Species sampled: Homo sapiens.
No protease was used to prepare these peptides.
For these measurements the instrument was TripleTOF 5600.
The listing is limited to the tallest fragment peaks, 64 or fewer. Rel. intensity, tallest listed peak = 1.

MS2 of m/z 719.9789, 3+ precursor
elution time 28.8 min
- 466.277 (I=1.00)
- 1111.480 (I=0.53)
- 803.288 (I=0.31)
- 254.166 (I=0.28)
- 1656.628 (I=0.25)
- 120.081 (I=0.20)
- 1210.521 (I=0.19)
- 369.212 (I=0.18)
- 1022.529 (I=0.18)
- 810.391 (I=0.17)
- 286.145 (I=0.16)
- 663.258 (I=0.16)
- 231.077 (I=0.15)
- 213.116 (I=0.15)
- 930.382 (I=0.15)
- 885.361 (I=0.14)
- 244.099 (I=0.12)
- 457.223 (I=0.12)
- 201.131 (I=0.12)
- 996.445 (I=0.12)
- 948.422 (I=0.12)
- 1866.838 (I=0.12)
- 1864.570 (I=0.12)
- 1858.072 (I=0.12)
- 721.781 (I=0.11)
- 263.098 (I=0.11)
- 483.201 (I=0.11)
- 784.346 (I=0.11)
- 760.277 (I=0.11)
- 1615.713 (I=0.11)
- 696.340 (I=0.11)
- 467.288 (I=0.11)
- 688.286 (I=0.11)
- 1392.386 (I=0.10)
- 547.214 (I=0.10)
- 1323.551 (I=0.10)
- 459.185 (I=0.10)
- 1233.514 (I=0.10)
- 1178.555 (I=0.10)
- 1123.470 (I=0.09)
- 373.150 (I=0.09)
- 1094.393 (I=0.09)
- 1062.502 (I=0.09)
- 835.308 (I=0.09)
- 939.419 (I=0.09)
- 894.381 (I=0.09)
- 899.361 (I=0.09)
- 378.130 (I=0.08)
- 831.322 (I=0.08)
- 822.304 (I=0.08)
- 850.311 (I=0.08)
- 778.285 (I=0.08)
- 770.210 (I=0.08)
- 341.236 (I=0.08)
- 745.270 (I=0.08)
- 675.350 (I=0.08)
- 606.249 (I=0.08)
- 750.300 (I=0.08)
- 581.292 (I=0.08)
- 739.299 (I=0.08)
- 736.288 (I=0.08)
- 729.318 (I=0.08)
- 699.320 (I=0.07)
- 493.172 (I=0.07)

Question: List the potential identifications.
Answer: DDFDLGDAVVDGENDDPRPP
Confidence: 0.99

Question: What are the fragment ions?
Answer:
* 466.277 = y4+
* 1111.480 = y10+
* 120.081 = imm F
* 1210.521 = y11+
* 663.258 = b6+
* 930.382 = b9-H2O+
* 996.445 = y9+
* 760.277 = b7-H2O+
* 696.340 = y6+
* 939.419 = y8+
* 378.130 = b3+
* 831.322 = b8-H2O+
* 778.285 = b7+
* 606.249 = b5+
* 750.300 = a7+

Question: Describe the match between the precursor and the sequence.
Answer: Theoretical m/z 719.9784; mass error +0.7 ppm.

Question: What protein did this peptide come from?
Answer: CD99 antigen (CD99, P14209), residues 51 to 70.